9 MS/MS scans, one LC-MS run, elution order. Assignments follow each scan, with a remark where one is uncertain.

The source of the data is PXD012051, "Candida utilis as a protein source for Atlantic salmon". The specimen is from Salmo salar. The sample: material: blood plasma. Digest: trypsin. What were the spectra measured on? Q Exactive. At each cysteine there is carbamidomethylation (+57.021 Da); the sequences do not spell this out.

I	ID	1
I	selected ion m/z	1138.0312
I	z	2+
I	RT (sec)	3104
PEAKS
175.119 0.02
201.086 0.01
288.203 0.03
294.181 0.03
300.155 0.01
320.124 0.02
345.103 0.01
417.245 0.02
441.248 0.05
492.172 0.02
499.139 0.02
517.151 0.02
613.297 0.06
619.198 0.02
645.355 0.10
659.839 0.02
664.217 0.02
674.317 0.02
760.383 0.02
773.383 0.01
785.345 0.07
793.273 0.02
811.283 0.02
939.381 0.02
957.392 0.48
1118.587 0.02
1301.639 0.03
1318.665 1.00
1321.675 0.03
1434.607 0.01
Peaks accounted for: no assignments
ID: unidentified

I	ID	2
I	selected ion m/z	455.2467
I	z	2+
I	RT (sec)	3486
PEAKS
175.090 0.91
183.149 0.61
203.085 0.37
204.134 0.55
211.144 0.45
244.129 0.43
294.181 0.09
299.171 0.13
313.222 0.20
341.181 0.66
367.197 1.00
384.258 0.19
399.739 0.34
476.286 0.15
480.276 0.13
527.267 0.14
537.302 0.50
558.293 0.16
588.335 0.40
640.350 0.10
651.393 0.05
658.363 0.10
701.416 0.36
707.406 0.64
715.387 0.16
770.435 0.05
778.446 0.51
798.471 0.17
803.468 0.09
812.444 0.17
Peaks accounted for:
- a2, 175.090
- b2, 203.085
- y5, 537.302
- y7, 707.406
- y8, 778.446
ID: MAAVAFATK
ID confidence: 65%
Competing matches: none

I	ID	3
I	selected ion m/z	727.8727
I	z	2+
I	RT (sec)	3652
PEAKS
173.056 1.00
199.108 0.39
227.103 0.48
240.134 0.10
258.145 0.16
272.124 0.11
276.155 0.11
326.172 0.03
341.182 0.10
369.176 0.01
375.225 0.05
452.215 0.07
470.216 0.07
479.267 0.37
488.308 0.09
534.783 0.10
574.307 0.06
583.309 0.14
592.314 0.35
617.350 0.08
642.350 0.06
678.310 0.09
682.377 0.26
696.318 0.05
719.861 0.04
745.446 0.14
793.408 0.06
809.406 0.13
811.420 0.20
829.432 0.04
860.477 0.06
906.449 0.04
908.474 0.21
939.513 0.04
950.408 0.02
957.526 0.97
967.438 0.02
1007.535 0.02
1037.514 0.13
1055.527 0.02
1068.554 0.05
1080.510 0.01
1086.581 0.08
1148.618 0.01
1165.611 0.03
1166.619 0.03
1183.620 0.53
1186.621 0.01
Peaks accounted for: no assignments
ID: none found

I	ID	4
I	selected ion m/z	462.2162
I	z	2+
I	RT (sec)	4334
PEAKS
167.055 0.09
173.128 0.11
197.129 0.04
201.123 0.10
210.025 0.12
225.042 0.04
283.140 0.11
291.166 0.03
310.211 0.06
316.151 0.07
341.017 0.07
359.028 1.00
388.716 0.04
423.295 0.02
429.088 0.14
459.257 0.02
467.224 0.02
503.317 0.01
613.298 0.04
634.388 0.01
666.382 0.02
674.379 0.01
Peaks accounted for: no assignments
ID: no confident match

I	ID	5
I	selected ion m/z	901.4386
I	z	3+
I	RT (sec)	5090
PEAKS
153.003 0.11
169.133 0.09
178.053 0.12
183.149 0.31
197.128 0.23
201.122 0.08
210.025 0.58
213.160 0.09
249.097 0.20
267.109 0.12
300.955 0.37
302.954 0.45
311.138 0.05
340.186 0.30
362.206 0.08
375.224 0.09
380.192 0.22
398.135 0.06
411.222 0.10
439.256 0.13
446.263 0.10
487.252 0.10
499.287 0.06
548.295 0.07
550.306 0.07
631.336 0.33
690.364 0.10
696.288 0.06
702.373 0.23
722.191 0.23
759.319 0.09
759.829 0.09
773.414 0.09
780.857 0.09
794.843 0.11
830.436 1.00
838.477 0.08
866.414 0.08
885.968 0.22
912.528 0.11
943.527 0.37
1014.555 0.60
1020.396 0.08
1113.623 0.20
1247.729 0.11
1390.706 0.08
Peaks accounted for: no assignments
ID: no peptide assigned

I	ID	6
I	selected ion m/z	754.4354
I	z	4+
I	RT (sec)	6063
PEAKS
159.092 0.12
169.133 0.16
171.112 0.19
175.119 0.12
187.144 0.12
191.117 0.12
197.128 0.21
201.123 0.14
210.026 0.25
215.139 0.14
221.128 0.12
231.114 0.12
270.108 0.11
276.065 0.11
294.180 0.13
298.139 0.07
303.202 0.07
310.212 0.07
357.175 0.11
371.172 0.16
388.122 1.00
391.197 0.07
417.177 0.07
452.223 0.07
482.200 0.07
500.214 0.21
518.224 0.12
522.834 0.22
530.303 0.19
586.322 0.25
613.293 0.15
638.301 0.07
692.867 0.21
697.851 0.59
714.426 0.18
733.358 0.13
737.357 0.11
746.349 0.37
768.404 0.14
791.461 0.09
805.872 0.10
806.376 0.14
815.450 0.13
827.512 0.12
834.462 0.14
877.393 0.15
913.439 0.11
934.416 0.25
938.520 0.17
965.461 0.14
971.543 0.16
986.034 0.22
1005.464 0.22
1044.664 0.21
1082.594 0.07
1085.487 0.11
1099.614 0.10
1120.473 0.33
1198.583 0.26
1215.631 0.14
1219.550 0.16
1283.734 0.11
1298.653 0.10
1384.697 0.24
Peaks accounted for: no assignments
ID: unidentified

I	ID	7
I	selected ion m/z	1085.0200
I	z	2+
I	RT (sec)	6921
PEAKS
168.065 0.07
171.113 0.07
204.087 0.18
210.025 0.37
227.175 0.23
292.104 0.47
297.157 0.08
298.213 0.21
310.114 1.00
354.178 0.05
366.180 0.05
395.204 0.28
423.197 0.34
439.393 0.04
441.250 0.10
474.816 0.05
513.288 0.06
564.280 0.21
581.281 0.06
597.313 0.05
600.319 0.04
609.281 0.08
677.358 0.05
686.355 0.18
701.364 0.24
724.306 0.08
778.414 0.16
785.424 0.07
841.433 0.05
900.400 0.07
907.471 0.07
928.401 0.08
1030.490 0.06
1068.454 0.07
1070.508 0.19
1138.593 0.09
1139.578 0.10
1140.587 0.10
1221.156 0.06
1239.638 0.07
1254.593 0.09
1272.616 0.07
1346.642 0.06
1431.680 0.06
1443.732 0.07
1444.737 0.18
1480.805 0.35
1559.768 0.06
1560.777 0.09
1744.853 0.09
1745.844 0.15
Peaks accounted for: no assignments
ID: unassigned

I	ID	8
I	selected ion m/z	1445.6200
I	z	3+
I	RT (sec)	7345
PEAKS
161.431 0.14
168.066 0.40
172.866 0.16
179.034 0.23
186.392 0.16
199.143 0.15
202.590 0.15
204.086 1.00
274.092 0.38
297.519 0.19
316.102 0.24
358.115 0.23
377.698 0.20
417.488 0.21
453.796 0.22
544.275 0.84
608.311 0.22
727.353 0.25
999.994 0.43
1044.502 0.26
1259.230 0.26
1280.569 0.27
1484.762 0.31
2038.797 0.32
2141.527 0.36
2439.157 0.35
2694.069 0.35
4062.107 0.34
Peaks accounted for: no assignments
ID: unidentified

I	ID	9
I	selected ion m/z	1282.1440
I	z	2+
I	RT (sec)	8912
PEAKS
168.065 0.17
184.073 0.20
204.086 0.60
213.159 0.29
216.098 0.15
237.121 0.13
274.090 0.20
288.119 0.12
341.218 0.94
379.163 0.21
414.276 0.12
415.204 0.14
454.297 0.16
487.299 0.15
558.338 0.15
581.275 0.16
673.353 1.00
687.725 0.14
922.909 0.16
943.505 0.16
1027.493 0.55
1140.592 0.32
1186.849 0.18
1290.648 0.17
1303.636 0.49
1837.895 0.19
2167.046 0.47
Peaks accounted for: no assignments
ID: no confident match